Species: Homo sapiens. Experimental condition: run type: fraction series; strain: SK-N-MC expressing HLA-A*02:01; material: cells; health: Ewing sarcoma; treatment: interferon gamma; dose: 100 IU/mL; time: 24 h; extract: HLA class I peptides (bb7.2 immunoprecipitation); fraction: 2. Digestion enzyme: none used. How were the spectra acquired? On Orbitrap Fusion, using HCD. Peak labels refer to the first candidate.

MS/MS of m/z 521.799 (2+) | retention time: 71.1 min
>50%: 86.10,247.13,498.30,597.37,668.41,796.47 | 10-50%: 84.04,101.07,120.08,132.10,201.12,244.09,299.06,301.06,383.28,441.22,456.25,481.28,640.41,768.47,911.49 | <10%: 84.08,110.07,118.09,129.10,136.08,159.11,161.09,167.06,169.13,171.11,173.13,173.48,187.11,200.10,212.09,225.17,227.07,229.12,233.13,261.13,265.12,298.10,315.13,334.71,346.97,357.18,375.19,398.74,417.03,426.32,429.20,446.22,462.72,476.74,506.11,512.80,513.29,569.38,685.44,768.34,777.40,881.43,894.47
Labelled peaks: y1 132.10 | y2 247.13 | y3 375.19 | y4 446.22 | b3 383.28 | b4 498.30 | b5 597.37 | b6 668.41 | b6^2 334.71 | b7 796.47 | b7^2 398.74 | b8 911.49 | b8^2 456.25 | y2-18 229.12 | y3-18 357.18 | y4-17 429.20 | b4-17 481.28 | b8-17 894.47 | a5 569.38 | a6 640.41 | a7 768.47 | precursor-18^2 512.80 | precursor-17^2 513.29 | int(VA) 171.11 | int(AQ) 200.10 | int(QD) 244.09 | int(AQD) 315.13 | imm. Q-17 84.04 | imm. L/I 86.10 | imm. Q 101.07
First choice: RILDVAQDL (confidence 0.99)
PTMs: none
Taxon: Homo sapiens
Residues the ladder does not order: R1-L3